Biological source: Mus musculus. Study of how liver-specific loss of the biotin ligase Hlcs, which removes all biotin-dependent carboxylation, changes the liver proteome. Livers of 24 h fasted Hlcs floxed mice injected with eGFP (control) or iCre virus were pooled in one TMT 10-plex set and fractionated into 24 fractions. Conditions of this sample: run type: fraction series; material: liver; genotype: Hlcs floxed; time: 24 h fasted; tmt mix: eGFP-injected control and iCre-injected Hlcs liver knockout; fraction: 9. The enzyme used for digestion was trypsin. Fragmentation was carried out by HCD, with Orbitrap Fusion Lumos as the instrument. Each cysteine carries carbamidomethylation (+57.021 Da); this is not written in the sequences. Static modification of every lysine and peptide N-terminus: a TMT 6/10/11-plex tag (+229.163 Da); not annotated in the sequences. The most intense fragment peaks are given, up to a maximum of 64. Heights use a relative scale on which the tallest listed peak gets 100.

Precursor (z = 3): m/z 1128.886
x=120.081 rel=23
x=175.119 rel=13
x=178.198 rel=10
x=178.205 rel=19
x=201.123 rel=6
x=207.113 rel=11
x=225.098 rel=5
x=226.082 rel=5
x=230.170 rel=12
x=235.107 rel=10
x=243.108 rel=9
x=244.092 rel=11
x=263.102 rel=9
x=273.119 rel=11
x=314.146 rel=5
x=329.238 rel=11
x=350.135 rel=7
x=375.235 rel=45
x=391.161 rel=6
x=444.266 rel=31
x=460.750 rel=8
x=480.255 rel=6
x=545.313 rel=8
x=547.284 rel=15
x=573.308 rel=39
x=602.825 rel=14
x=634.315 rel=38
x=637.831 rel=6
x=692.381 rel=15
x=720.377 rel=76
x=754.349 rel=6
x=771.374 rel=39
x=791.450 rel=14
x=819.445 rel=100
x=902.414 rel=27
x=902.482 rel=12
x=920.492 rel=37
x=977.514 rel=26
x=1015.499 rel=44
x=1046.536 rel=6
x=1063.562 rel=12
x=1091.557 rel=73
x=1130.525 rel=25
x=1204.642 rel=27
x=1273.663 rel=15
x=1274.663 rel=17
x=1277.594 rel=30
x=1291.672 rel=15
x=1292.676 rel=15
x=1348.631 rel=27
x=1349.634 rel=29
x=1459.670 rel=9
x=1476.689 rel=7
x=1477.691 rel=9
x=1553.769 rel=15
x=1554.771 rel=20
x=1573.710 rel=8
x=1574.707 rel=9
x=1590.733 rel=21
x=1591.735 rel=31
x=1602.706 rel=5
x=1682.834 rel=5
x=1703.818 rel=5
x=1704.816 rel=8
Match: VDEFVTGNLSFDQINQAFDLMHSGDSIR
Confidence: 0.99
Could also be: -
PTMs: only the fixed ones; Calculated monoisotopic mass: 3383.6295 Da
Peaks accounted for:
mz,ion
120.08,imm F
175.12,y1+
201.12,int(VT)
207.11,int(SF-CO)
225.10,int(HS)
230.17,whole tag
235.11,int(SF)
243.11,int(NQ)
244.09,int(DQ)
263.10,int(FD)
273.12,int(TGN)
314.15,int(NQA)
329.24,b1+
350.14,int(SFD)
375.24,y3+
391.16,int(FDQ)
444.27,b2+
545.31,a3+
547.28,y5+
573.31,b3+
634.32,y6+
692.38,a4+
720.38,b4+
754.35,y7-NH3+
771.37,y7+
791.45,a5+
819.45,b5+
902.41,y8+
902.48,b6-H2O+
920.49,b6+
977.51,b7+
1015.50,y9+
1063.56,a8+
1091.56,b8+
1130.53,y10+
1204.64,b9+
1273.66,b10-H2O+
1274.66,b10-H2O+ isotope
1277.59,y11+
1291.67,b10+
1292.68,b10+ isotope
1348.63,y12+
1349.63,y12+ isotope
1459.67,y13-NH3+
1476.69,y13+
1477.69,y13+ isotope
1553.77,b12+
1554.77,b12+ isotope
1573.71,y14-NH3+
1574.71,y14-NH3+ isotope
1590.73,y14+
1591.74,y14+ isotope
1703.82,y15+
1704.82,y15+ isotope